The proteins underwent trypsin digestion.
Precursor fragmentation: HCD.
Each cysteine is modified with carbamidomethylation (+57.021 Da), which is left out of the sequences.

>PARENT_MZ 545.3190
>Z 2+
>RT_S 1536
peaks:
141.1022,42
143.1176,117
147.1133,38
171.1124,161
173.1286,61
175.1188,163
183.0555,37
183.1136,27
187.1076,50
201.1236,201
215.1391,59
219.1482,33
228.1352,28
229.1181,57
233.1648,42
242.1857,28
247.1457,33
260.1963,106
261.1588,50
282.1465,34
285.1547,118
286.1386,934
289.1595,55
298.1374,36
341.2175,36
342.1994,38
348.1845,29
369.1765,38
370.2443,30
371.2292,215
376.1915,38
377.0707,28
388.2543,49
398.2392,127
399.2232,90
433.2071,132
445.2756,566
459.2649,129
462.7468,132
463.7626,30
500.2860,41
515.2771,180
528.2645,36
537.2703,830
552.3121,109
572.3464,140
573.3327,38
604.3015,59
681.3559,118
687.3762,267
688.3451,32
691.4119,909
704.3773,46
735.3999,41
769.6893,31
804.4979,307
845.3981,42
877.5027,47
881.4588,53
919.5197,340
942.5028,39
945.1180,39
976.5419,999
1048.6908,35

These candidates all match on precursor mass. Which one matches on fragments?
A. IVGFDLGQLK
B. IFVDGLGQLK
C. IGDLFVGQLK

Answer: C

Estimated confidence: firm
Annotated peaks: a2 = 143.1176, y1 = 147.1133, b2 = 171.1124, internal-DL-CO = 201.1236, internal-FV-CO = 219.1482, internal-DL = 229.1181, internal-LF-CO = 233.1648, y2-H2O = 242.1857, internal-FV = 247.1457, y2 = 260.1963, internal-LF = 261.1588, internal-VGQ = 285.1547, b3 = 286.1386, y3-H2O = 370.2443, y3-NH3 = 371.2292, y3 = 388.2543, internal-VGQL = 398.2392, b4 = 399.2232, internal-GDLF = 433.2071, y4 = 445.2756, y6 = 691.4119, y7 = 804.4979, y8 = 919.5197, y9 = 976.5419